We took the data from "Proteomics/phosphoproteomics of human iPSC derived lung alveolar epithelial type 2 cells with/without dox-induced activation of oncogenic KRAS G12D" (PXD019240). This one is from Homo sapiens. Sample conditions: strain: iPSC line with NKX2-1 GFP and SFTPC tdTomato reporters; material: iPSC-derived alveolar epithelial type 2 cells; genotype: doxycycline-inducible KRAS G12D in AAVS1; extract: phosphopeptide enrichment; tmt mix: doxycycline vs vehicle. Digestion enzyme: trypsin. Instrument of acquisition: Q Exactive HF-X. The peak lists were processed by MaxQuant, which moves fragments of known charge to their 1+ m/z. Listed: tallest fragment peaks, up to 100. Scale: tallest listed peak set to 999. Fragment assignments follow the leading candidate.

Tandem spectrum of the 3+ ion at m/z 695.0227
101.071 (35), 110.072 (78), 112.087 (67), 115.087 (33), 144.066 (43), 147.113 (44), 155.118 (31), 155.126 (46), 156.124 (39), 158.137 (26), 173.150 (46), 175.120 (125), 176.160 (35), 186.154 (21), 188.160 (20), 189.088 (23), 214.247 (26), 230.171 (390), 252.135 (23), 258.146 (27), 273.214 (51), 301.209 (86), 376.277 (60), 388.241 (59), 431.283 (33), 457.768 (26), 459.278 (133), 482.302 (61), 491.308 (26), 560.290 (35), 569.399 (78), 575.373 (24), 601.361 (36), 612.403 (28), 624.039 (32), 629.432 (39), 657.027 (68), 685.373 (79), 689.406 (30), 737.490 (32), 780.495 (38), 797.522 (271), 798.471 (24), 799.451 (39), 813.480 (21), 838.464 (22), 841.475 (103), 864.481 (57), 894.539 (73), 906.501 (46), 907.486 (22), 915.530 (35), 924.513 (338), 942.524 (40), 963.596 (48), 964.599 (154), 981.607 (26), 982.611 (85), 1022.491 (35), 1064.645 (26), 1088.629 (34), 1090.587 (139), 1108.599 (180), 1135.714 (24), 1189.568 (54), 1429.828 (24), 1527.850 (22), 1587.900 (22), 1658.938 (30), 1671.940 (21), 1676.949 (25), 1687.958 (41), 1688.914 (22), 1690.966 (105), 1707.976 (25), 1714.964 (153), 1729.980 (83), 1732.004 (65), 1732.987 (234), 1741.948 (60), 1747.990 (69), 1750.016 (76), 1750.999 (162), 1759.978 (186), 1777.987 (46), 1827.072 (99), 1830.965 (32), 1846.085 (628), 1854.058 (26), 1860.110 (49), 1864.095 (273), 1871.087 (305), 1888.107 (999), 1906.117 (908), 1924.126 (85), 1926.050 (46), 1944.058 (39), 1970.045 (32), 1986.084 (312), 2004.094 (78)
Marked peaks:
m/z 112.087: R-NH3 immonium
m/z 175.120: y(1)
m/z 230.171: cleaved tag
m/z 273.214: a(1)
m/z 301.209: b(1)
m/z 388.241: b(2)
m/z 431.283: a(3)
m/z 459.278: b(3)
m/z 482.302: y(7)-H3PO4++
m/z 612.403: y(3)-NH3
m/z 629.432: y(3)
m/z 685.373: b(5)
m/z 780.495: y(5)-NH3
m/z 797.522: y(5)
m/z 813.480: a(6)
m/z 841.475: b(6)
m/z 924.513: b(7)-H3PO4
m/z 963.596: y(7)-H3PO4
m/z 1022.491: b(7)
ID: [TMT6plex]-ASAPERT[Phospho]PS[Phospho]PAPK[TMT6plex]R
Posterior probability: 99%
Chemical formula: C78[13C]8H147N23[15N]2O30P2; Calculated mass: 2082.0430 Da; Mass error: +1.6 ppm; Intensity explained: 21%; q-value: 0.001